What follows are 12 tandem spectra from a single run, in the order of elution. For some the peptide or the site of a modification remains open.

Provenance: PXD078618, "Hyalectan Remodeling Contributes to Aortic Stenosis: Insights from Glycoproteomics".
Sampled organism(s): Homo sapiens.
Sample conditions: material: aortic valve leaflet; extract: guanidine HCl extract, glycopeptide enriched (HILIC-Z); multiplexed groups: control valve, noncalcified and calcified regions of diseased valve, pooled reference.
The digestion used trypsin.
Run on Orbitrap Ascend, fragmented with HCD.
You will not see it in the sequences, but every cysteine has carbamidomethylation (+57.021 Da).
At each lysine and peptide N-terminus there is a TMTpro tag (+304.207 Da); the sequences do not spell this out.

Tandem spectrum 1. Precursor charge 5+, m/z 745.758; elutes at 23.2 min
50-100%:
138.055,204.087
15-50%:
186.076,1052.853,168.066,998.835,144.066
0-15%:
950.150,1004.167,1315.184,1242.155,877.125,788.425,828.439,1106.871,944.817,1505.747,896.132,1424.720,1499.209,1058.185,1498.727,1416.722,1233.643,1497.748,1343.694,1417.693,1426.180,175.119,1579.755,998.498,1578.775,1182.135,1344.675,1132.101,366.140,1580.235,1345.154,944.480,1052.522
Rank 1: none found

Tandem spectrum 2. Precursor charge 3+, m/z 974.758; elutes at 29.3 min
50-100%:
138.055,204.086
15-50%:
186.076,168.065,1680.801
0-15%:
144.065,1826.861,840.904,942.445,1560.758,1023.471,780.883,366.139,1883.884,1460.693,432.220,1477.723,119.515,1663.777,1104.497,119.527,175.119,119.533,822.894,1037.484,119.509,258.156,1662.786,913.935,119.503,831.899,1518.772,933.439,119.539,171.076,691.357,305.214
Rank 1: EEQFN(+1444.53)STYR
Est. probability: 90%
Cleavages seen: 2 of 8
Ion assignments:
138.055  HexNAc fragment
144.065  HexNAc fragment
168.065  HexNAc-2H2O
175.119  y1
186.076  HexNAc-H2O
204.086  HexNAc
305.214  whole tag
366.139  HexHexNAc
691.357  b3
840.904  Y1 2+
913.935  Y1+Fuc 2+
942.445  Y2 2+
1023.471  Y3 2+
1104.497  Y4 2+
1477.723  Y0
1680.801  Y1
1826.861  Y1+Fuc
1883.884  Y2

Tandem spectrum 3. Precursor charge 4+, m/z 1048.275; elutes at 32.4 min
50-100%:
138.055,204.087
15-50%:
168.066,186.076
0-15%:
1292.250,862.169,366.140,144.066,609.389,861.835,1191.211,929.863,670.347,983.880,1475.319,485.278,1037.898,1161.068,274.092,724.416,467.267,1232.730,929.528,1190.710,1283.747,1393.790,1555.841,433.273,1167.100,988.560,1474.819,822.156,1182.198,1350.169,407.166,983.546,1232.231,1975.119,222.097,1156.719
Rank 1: QVIQNVTHKDSAK plus an N-glycan near 1810 Da; its composition is open
Est. probability: 90%
Ion assignments:
138.055  HexNAc fragment
144.066  HexNAc fragment
168.066  HexNAc-2H2O
186.076  HexNAc-H2O
204.087  HexNAc
366.140  HexHexNAc
433.273  b1
609.389  y3
724.416  y4
861.835  Y1 3+
862.169  Y1 3+ isotope
929.528  Y2 3+
929.863  Y2 3+ isotope
983.546  Y3 3+
983.880  Y3 3+ isotope
1156.719  y5
1190.710  Y0 2+
1191.211  Y0 2+ isotope
1292.250  Y1 2+
1393.790  Y2 2+
1474.819  Y3 2+
1475.319  Y3 2+ isotope
1555.841  Y4 2+

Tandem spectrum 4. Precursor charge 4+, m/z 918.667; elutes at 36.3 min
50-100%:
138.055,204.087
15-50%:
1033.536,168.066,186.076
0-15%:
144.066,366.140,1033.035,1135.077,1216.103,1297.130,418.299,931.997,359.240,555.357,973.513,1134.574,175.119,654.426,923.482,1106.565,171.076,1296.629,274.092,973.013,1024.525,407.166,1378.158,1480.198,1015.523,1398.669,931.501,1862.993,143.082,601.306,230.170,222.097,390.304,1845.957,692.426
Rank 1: LHVGNYNGTAGDALR with an N-glycan of about 1810 Da, composition not settled
Est. probability: 90%
Ion assignments:
138.055  HexNAc fragment
144.066  HexNAc fragment
168.066  HexNAc-2H2O
175.119  y1
186.076  HexNAc-H2O
204.087  HexNAc
359.240  y3
366.140  HexHexNAc
390.304  a1
418.299  b1
555.357  b2
654.426  b3
931.501  Y0 2+
1033.035  Y1 2+
1134.574  Y2 2+
1135.077  Y2 2+ isotope
1296.629  Y4 2+
1297.130  Y4 2+ isotope

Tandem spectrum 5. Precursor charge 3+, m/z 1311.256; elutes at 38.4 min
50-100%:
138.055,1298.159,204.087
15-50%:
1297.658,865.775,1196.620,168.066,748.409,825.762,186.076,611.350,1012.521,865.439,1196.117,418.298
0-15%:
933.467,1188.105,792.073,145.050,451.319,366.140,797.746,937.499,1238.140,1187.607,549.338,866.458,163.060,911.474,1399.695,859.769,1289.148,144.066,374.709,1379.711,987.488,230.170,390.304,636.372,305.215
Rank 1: LMSTEASQN(+1540.53)ITYHCK
Est. probability: 90%
Cleavages seen: 10 of 14
Ion assignments:
138.055  HexNAc fragment
144.066  HexNAc fragment
168.066  HexNAc-2H2O
186.076  HexNAc-H2O
204.087  HexNAc
305.215  whole tag
366.140  HexHexNAc
374.709  y3 2+
390.304  a1
418.298  b1
451.319  y1
549.338  b2
611.350  y2
636.372  b3
748.409  y3
797.746  Y0 3+
865.439  Y1 3+
865.775  Y1 3+ isotope
866.458  b5
911.474  y4
937.499  b6
1012.521  y5
1196.117  Y0 2+
1196.620  Y0 2+ isotope
1297.658  Y1 2+
1298.159  Y1 2+ isotope
1379.711  b10

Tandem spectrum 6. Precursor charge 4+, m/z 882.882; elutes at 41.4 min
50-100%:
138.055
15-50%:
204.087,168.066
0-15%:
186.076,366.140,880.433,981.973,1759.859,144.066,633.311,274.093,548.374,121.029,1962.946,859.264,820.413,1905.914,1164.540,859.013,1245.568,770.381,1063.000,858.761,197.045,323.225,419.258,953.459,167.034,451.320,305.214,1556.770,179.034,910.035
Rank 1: N(+1971.72)FTAADWGQSR
Est. probability: 90%
Cleavages seen: 2 of 10
Ion assignments:
138.055  HexNAc fragment
144.066  HexNAc fragment
168.066  HexNAc-2H2O
186.076  HexNAc-H2O
204.087  HexNAc
305.214  whole tag
366.140  HexHexNAc
419.258  b1
633.311  y5
880.433  Y1 2+
953.459  Y1+Fuc 2+
981.973  Y2 2+
1063.000  Y3 2+
1556.770  Y0
1759.859  Y1
1905.914  Y1+Fuc
1962.946  Y2

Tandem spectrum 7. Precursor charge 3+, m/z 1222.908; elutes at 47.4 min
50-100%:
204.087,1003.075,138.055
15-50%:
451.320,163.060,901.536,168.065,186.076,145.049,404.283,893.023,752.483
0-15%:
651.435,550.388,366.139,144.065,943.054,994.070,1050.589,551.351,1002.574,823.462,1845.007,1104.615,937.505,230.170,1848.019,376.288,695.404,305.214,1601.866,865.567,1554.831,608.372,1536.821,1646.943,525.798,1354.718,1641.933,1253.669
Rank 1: VFGSQN(+1864.63)LTTVK
Est. probability: 90%
Cleavages seen: 10 of 10
Ion assignments:
138.055  HexNAc fragment
144.065  HexNAc fragment
168.065  HexNAc-2H2O
186.076  HexNAc-H2O
204.087  HexNAc
305.214  whole tag
366.139  HexHexNAc
376.288  a1
404.283  b1
451.320  y1
550.388  y2
551.351  b2
608.372  b3
651.435  y3
695.404  b4
752.483  y4
823.462  b5
865.567  y5
901.536  Y0 2+
937.505  b6
1003.075  Y1 2+
1050.589  b7
1104.615  Y2 2+

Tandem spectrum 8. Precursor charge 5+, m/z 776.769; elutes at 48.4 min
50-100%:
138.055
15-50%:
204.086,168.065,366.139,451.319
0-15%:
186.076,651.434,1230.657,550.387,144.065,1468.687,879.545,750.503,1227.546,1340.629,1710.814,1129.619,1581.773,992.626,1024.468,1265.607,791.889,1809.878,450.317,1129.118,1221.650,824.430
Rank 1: N(+1622.58)TTCQDLQIEVTVK
Est. probability: 90%
Cleavages seen: 7 of 13
Ion assignments:
138.055  HexNAc fragment
144.065  HexNAc fragment
168.065  HexNAc-2H2O
186.076  HexNAc-H2O
204.086  HexNAc
366.139  HexHexNAc
451.319  y1
550.387  y2
651.434  y3
750.503  y4
879.545  y5
992.626  y6
1024.468  b6
1129.118  Y0 2+
1129.619  Y0 2+ isotope
1230.657  Y1 2+
1265.607  b8

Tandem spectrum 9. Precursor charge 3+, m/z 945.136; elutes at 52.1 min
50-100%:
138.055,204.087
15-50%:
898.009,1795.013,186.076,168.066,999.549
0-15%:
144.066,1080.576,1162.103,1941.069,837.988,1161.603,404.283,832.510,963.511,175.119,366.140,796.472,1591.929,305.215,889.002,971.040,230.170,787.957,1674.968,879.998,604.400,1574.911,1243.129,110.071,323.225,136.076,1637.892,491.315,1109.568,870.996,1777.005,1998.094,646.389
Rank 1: VSLLDN(+1241.45)GTLTVR
Est. probability: 90%
Cleavages seen: 6 of 11
Ion assignments:
138.055  HexNAc fragment
144.066  HexNAc fragment
168.066  HexNAc-2H2O
175.119  y1
186.076  HexNAc-H2O
204.087  HexNAc
305.215  whole tag
366.140  HexHexNAc
404.283  b1
491.315  b2
604.400  b3
646.389  y6
796.472  Y0 2+
832.510  b5
898.009  Y1 2+
971.040  Y1+Fuc 2+
999.549  Y2 2+
1080.576  Y3 2+
1161.603  Y4 2+
1162.103  Y4 2+ isotope
1591.929  Y0
1795.013  Y1
1941.069  Y1+Fuc
1998.094  Y2

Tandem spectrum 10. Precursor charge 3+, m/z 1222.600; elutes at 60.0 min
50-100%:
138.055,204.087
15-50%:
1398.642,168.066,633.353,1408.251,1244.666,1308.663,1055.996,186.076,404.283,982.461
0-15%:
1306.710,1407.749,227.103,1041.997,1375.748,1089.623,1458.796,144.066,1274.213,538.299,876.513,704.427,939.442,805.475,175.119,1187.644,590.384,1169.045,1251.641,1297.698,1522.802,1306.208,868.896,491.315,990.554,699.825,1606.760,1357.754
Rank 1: VSVNTAN(+1054.37)VTLGPQLM(+15.99)EVTVYR
Est. probability: 90%
Cleavages seen: 12 of 20
Ion assignments:
138.055  HexNAc fragment
144.066  HexNAc fragment
168.066  HexNAc-2H2O
175.119  y1
186.076  HexNAc-H2O
204.087  HexNAc
404.283  b1
491.315  b2
538.299  y4
590.384  b3
704.427  b4
805.475  b5
876.513  b6
990.554  b7
1089.623  b8
1187.644  y10-CH4SO
1244.666  y11-CH4SO
1251.641  y10
1306.208  Y0 2+
1306.710  Y0 2+ isotope
1308.663  y11
1357.754  y12-CH4SO
1407.749  Y1 2+
1408.251  Y1 2+ isotope
1458.796  y13-CH4SO
1522.802  y13

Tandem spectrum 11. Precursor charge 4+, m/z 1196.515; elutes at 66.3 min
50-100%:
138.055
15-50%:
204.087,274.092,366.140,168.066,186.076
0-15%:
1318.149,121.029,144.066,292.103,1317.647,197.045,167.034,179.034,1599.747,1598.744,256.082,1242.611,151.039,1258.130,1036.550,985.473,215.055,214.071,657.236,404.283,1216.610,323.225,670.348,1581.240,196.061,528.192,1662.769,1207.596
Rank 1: unassigned

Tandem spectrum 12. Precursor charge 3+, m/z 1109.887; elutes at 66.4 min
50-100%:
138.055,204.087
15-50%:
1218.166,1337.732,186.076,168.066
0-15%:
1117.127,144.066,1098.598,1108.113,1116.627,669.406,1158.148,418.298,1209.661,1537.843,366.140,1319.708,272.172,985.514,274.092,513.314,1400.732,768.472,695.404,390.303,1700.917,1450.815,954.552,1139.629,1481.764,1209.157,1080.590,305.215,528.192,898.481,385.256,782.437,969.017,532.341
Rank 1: LN(+1095.40)YSLPTGQWVGVQLPR
Est. probability: 90%
Cleavages seen: 12 of 16
Ion assignments:
138.055  HexNAc fragment
144.066  HexNAc fragment
168.066  HexNAc-2H2O
186.076  HexNAc-H2O
204.087  HexNAc
272.172  y2
305.215  whole tag
366.140  HexHexNAc
385.256  y3
390.303  a1
418.298  b1
513.314  y4
528.192  Hex2HexNAc
532.341  b2
669.406  y6
695.404  b3
768.472  y7
782.437  b4
954.552  y8
1116.627  Y0 2+
1117.127  Y0 2+ isotope
1139.629  y10
1218.166  Y1 2+
1337.732  y12
1400.732  Y3 2+
1450.815  y13
1481.764  Y4 2+
1537.843  y14
1700.917  y15